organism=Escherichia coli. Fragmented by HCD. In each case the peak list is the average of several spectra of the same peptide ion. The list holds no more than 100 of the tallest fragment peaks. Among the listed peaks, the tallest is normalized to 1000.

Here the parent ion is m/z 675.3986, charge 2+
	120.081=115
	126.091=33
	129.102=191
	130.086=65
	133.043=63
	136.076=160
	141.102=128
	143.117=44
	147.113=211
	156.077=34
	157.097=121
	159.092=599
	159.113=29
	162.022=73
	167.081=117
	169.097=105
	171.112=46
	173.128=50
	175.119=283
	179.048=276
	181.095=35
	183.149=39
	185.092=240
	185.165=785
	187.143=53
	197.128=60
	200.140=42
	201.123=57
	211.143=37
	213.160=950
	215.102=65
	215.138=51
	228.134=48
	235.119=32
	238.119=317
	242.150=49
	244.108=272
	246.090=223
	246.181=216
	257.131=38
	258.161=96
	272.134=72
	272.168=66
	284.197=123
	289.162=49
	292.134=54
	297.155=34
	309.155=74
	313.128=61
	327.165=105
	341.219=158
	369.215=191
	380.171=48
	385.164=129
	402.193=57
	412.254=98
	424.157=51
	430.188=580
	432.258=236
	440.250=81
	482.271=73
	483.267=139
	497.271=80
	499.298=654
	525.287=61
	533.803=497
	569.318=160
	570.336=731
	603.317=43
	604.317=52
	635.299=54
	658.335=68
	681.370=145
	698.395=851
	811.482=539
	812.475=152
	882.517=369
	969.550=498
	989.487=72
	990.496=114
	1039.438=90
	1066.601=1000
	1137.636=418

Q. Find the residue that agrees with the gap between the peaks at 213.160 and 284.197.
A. The residue matching the gap of 71.037 is alanine (A), residue mass 71.037.

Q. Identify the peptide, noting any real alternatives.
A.
  LVAPSALQAPINR, 0.99

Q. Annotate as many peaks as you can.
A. 175.119 (y1), 289.162 (y2), 499.298 (y4), 570.336 (y5), 698.395 (y6), 811.482 (y7), 882.517 (y8), 969.550 (y9), 1066.601 (y10), 533.803 (y10 2+), 1137.636 (y11), 569.318 (y11 2+), 213.160 (b2), 284.197 (b3), 272.134 (y2-NH3), 482.271 (y4-NH3), 681.370 (y6-NH3), 525.287 (y10-NH3 2+), 185.165 (a2), 141.102 (internal AP-CO), 143.117 (internal VA-CO), 157.097 (internal PS-CO), 167.081 (internal PS-H2O), 169.097 (internal AP), 171.112 (internal VA), 183.149 (internal PI-CO), 185.092 (internal PS), 200.140 (internal IN-CO), 211.143 (internal PI), 228.134 (internal IN), 242.150 (internal LQ), 297.155 (internal QAP), 327.165 (internal APSA), 369.215 (internal PSAL), 497.271 (internal PSALQ), 812.475 (y7 iso1)